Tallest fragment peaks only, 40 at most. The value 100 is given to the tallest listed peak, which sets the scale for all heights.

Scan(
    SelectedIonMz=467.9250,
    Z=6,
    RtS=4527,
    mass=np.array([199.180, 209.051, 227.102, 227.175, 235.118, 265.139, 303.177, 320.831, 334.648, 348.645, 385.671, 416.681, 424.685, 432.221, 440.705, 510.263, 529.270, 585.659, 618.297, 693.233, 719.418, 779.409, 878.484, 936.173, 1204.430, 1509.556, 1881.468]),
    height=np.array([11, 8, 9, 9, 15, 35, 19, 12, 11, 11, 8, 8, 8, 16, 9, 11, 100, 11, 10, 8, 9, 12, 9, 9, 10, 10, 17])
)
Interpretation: ATSGHGYGHAILSLPHLLVVHLPEAGR
Assignment confidence: about even
Matched peaks:
303.177  y3
432.221  y4
529.270  y5
265.139  y5++
779.409  y7
878.484  y8
719.418  y13++
199.180  internal IL-CO
227.102  internal PE
227.175  internal IL
235.118  internal PH

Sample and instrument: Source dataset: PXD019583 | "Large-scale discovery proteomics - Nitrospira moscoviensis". Species sampled: Nitrospira moscoviensis. Sample details: run type: fraction series; strain: M-1; genome: NZ_CP011801.1; material: cells; medium: NOB mineral salts medium with nitrite; setting: membrane bioreactor, steady state; extract: soluble protein fraction, high pH reversed-phase fractionated; fraction: high pH fraction 8. The digestion used trypsin. Measurements were performed with Q Exactive as the instrument.